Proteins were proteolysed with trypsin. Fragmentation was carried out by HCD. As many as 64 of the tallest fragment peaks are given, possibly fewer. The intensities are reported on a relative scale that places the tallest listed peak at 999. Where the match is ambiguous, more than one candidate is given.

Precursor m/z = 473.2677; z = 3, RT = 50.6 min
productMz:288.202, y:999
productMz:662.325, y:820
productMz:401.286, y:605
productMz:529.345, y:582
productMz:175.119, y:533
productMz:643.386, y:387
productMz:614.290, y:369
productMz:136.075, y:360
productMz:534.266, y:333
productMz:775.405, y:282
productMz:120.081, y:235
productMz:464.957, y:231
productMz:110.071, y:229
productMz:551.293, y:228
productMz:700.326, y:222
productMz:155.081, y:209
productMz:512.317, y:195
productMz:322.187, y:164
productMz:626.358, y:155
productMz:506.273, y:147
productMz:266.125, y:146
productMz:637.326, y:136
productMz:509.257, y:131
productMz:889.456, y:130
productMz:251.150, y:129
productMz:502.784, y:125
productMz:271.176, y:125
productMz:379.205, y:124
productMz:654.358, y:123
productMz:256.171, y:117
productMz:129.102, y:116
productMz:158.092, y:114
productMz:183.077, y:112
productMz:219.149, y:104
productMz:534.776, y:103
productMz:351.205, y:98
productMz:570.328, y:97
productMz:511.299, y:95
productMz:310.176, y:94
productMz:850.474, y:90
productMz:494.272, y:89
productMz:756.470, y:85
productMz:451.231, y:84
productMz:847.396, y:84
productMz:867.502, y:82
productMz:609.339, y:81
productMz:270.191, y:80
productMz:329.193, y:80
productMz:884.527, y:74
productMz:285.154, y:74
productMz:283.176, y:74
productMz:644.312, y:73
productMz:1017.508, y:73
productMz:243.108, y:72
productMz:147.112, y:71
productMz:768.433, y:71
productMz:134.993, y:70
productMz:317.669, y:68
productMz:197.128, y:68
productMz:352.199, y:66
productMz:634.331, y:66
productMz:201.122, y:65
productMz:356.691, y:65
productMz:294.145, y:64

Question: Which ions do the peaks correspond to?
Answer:
mz,ion
175.119,y1+ +R
288.202,y2+ +L
401.286,y3+ +I
529.345,y4+ +Q
643.386,y5+ +N
756.470,y6+ +L
884.527,y7+ +Q
511.299,y8++ +H
183.077,b2+ +[Gln->pyro-Glu]-QA
534.266,b5+ +TLH
662.325,b6+ +Q
775.405,b7+ +L
889.456,b8+ +N
1017.508,b9+ +Q
509.257,b9++
158.092,y1-NH3+
270.191,y2-H2O+
271.176,y2-NH3+
512.317,y4-NH3+
626.358,y5-NH3+
867.502,y7-NH3+
502.784,y8-NH3++
644.312,b6-H2O+
155.081,a2+
506.273,a5+
634.331,a6+
243.108,int. NQ
251.150,int. LH
266.125,int. HQ
352.199,int. TLH
379.205,int. LHQ
110.071,imm. H

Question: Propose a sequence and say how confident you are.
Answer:
1) [Gln->pyro-Glu]-QATLHQLNQILR - very strong

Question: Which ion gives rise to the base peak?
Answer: That peak, m/z 288.202, is y2+: the last 2 residues (LR), charge 1+.